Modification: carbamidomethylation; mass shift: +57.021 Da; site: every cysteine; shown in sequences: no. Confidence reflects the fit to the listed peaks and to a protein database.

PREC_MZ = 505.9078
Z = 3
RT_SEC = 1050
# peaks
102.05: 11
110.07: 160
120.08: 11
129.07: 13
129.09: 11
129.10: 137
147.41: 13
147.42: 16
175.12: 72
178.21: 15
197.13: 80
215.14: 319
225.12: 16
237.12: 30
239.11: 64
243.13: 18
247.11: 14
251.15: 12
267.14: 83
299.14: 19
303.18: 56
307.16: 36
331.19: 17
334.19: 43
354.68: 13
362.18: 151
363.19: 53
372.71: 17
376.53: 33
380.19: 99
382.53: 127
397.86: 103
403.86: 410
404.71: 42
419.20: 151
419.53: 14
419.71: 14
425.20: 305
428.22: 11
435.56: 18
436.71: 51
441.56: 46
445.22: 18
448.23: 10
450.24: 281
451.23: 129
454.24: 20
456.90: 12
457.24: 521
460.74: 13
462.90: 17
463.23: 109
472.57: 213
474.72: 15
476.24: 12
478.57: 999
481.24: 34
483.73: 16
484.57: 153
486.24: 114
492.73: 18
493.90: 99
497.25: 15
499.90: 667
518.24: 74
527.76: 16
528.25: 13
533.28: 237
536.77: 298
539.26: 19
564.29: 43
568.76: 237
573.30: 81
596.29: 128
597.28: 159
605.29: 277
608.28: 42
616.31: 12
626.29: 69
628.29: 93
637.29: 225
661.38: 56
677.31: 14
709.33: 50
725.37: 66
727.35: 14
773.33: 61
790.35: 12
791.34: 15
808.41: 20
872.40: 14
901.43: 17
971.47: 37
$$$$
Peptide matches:
  EIHTYM(+15.99)KM(+15.99)FQR (99%)
Mods: oxidation on M6 and oxidation on M8
Molecular formula: C66H102N18O19S2
Calculated monoisotopic mass: 1514.7010 Da
Error: +0.4 ppm
Bond coverage: 10 of 10
Identified fragments:
102.05,a1
110.07,imm. H
120.08,imm. F
175.12,y1
215.14,a2
225.12,b2-H2O
243.13,b2
267.14,y4-CH4SO^2
299.14,y4^2
303.18,y2
331.19,y5-CH4SO^2
354.68,y5-NH3^2
362.18,b3-H2O
363.19,y5^2
380.19,b3
404.71,y6-CH4SO^2
425.20,y9^3
436.71,y6^2
450.24,y3
462.90,y10^3
463.23,b4-H2O
481.24,b4
484.57,p-CH4SO^3
486.24,y7-CH4SO^2
499.90,p-H2O^3
518.24,y7^2
533.28,y4-CH4SO
536.77,y8-CH4SO^2
568.76,y8^2
597.28,y4
605.29,y9-CH4SO^2
626.29,b5-H2O
628.29,y9-H2O^2
637.29,y9^2
661.38,y5-CH4SO
725.37,y5
773.33,b6-H2O
791.34,b6
808.41,y6-CH4SO
872.40,y6
901.43,b7-H2O
971.47,y7-CH4SO

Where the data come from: Recorded for this sample: run type: standard; material: synthetic tryptic peptide pool. Data were collected with HCD fragmentation on Orbitrap Fusion ETD. The sample consists of synthetic peptides.